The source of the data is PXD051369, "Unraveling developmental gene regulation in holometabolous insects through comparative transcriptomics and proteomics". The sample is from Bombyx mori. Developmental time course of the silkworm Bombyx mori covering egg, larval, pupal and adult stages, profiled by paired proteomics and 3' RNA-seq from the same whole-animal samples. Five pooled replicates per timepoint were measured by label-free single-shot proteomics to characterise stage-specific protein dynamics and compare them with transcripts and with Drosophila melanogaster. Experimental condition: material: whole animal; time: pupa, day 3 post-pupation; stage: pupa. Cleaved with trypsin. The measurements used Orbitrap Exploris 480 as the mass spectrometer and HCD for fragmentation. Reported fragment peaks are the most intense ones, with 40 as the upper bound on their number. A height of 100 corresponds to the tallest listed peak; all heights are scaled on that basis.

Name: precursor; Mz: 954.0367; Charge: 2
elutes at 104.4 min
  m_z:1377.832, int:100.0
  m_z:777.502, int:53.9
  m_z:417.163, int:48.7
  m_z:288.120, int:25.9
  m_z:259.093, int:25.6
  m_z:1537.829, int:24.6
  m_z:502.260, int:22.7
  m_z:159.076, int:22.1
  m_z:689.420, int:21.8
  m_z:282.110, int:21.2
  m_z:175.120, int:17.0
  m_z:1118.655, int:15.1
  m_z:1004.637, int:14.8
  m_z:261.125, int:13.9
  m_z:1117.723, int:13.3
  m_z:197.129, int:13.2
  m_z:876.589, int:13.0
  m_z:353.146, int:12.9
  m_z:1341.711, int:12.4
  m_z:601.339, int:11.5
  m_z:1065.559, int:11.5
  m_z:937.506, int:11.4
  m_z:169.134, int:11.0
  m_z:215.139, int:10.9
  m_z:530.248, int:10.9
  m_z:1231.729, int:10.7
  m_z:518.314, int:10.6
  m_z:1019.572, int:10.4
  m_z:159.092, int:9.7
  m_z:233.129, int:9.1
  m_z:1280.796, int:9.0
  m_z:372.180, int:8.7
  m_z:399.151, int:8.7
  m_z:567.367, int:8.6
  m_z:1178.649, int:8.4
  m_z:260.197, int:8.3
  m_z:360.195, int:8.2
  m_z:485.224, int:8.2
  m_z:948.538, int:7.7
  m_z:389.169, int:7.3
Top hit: SAEELPYLQVPLHAVIK 0.99
Formula: C89H143N21O25; Calculated mass: 1906.0564 Da; Measured neutral mass: 1906.059 Da; Order not fixed by the main ion series: S1-A2, Q9-V10, P11-L12, H13-V15, I16-K17
Matched peaks:
  m_z:1377.832, int:100.0, ann:y12
  m_z:777.502, int:53.9, ann:y7
  m_z:417.163, int:48.7, ann:b4
  m_z:288.120, int:25.9, ann:b3
  m_z:259.093, int:25.6, ann:EE internal
  m_z:1537.829, int:24.6, ann:?
  m_z:502.260, int:22.7, ann:?
  m_z:159.076, int:22.1, ann:b2
  m_z:689.420, int:21.8, ann:y12++
  m_z:282.110, int:21.2, ann:?
  m_z:175.120, int:17.0, ann:?
  m_z:1118.655, int:15.1, ann:?
  m_z:1004.637, int:14.8, ann:y9
  m_z:261.125, int:13.9, ann:PY internal
  m_z:1117.723, int:13.3, ann:y10
  m_z:197.129, int:13.2, ann:VP internal
  m_z:876.589, int:13.0, ann:?
  m_z:353.146, int:12.9, ann:?
  m_z:1341.711, int:12.4, ann:?
  m_z:601.339, int:11.5, ann:PYLQV internal
  m_z:1065.559, int:11.5, ann:?
  m_z:937.506, int:11.4, ann:?
  m_z:169.134, int:11.0, ann:VP-CO internal
  m_z:215.139, int:10.9, ann:?
  m_z:530.248, int:10.9, ann:b5
  m_z:1231.729, int:10.7, ann:?
  m_z:518.314, int:10.6, ann:PLHAV internal
  m_z:1019.572, int:10.4, ann:?
  m_z:159.092, int:9.7, ann:?
  m_z:233.129, int:9.1, ann:PY-CO internal
  m_z:1280.796, int:9.0, ann:y11
  m_z:372.180, int:8.7, ann:EEL internal
  m_z:399.151, int:8.7, ann:b4-H2O
  m_z:567.367, int:8.6, ann:y5
  m_z:1178.649, int:8.4, ann:?
  m_z:260.197, int:8.3, ann:y2
  m_z:360.195, int:8.2, ann:?
  m_z:485.224, int:8.2, ann:?
  m_z:948.538, int:7.7, ann:?
  m_z:389.169, int:7.3, ann:a4